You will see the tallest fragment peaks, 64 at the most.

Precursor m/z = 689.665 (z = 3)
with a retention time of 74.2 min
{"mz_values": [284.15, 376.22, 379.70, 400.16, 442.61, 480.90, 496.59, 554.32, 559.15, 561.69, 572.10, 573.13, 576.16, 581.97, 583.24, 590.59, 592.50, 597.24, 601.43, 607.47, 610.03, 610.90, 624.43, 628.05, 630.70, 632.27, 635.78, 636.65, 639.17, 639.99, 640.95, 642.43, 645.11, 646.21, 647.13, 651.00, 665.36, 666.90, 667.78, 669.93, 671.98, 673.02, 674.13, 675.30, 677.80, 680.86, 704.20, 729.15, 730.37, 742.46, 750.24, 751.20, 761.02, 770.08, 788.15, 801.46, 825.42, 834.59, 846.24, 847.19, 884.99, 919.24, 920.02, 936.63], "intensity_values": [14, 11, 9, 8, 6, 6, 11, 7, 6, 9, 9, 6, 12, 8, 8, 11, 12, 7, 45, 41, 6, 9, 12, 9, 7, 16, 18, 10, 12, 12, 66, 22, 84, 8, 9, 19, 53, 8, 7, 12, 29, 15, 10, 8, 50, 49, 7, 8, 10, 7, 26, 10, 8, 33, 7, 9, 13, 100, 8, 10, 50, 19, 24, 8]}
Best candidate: [+229.1629]-SATSSSPGSPLHSLETS[+79.9663]L (confidence 70%); alternatively [+229.1629]-SATSSSPGSPIHSLETS[+79.9663]L (confidence 10%); alternatively [+229.1629]-SATSSSPGS[+79.9663]PLHSLETSL (confidence 10%)
Matched peaks (first sequence): 400.16 [y3], 729.15 [y6], 610.90 [y11^2], 576.16 [b4], 750.24 [b6], 847.19 [b7], 601.43 [b11^2], 669.93 [b12^2], 770.08 [b14^2], 834.59 [b15^2], 884.99 [b16^2], 561.69 [y11-98^2], 704.20 [b13-18^2], 825.42 [b15-18^2], 751.20 [b6 13C]

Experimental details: The sample was taken from Homo sapiens. Recorded for this sample: strain: HEK293T; material: cells; extract: phosphopeptide enrichment (Fe-NTA); fraction: 4. The protease used was trypsin. Instrument: Orbitrap Fusion Lumos (fragmentation by CID). Fragment m/z values are accurate only to about 0.5.